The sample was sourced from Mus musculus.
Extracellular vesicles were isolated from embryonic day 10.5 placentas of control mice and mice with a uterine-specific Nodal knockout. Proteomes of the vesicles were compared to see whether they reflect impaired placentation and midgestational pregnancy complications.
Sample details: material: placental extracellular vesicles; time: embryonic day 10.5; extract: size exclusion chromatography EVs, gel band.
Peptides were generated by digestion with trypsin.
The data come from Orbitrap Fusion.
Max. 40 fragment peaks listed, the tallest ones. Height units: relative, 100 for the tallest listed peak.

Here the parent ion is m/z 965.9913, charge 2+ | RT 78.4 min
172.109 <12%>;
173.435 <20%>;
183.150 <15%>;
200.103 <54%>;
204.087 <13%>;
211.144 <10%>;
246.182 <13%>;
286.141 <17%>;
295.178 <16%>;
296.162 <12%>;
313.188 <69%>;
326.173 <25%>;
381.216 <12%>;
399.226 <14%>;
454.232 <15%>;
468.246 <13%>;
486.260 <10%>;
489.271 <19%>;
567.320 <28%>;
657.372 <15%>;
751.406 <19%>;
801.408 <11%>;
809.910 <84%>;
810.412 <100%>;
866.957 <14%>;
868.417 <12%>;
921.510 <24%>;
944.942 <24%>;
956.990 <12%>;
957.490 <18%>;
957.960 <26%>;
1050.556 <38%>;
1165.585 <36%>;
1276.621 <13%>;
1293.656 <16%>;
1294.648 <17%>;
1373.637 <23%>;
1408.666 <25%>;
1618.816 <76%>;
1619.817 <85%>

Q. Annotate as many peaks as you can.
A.
y(2) +VK: 246.182
y(4) +QD: 489.271
y(6) +YV: 751.406
y(8) +GI: 921.510
y(9) +E: 1050.556
y(10) +N[Deamidated]: 1165.585
y(11) +Q: 1293.656
y(12) +D: 1408.666
y(14) +PL: 1618.816
y(14)++: 809.910
b(2) +QA: 200.103
b(3) +I: 313.188
y(11)-NH3: 1276.621
y(14)-NH3++: 801.408
b(3)-H2O: 295.178
b(3)-NH3: 296.162
a(2): 172.109
precursor-H2O++: 956.990
precursor-NH3++: 957.490
int. IP-CO: 183.150
int. IP: 211.144
int. PLD: 326.173
int. PLDQ: 454.232
y(14)++ isotope: 810.412
y(11) isotope: 1294.648
y(14) isotope: 1619.817

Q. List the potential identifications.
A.
#1 QAIPLDQN[Deamidated]EGIYVQDVK	99%

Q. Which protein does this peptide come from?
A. Major vault protein (Mvp, Q9EQK5), residues 378 to 394.